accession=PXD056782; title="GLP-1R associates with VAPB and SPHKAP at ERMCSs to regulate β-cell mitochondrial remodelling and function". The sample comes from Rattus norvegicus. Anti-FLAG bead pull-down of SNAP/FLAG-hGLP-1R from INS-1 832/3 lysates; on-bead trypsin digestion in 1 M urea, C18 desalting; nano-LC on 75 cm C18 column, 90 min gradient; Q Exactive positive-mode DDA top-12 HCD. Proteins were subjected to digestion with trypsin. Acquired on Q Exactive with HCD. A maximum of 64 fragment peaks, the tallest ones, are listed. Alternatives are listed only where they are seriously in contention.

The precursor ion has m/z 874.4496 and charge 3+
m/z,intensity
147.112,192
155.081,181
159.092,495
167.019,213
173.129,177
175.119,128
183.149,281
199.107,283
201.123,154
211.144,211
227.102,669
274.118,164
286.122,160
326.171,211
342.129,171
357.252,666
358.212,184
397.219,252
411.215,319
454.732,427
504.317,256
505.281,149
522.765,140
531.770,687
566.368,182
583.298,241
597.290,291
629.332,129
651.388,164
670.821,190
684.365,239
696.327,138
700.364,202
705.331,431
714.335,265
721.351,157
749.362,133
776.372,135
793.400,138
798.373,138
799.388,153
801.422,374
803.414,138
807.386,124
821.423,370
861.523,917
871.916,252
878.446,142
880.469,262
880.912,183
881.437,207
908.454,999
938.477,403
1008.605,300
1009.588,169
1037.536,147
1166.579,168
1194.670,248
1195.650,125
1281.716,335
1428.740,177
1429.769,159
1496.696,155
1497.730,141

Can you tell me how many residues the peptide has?
Peptide length = 22 residues.

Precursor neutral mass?
Neutral mass: 2620.327 Da; formula: (m/z − 1.00728) × 3.

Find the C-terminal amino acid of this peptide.
The residue is lysine (K).

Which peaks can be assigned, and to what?
147.112 [y1], 155.081 [int PG], 159.092 [imm(W)], 173.129 [a2], 183.149 [int PI-CO], 199.107 [int PE-CO], 201.123 [b2], 211.144 [int PI], 227.102 [int PE], 274.118 [int SW], 286.122 [int PGM], 357.252 [y3], 358.212 [int FPI], 411.215 [b7++], 454.732 [b8++], 504.317 [y4], 505.281 [int FPIF], 522.765 [b10-H2O++], 531.770 [b10++], 597.290 [b11++], 651.388 [y5], 670.821 [b12++], 684.365 [b6], 705.331 [b13-H2O++], 714.335 [b13++], 798.373 [b14-H2O++], 803.414 [b7-H2O], 807.386 [b14++], 821.423 [b7], 861.523 [y7], 871.916 [b15-H2O++], 880.912 [b15++], 908.454 [b8], 1008.605 [y8], 1194.670 [y9], 1281.716 [y10]

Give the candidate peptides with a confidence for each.
SIRPETHSPGMFSWFPIFFPIK, very high, 99%

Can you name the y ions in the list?
y1, y3, y4, y5, y7, y8, y9 and y10.

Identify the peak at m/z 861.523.
Peak at m/z 861.523, assigned y7: the last 7 residues (PIFFPIK), charge 1+.

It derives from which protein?
Protein arginine N-methyltransferase 5 (Prmt5, A6KGU5), residues 566 to 587.

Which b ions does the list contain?
b2, b6, b7, b8, b10, b11, b12, b13, b14 and b15.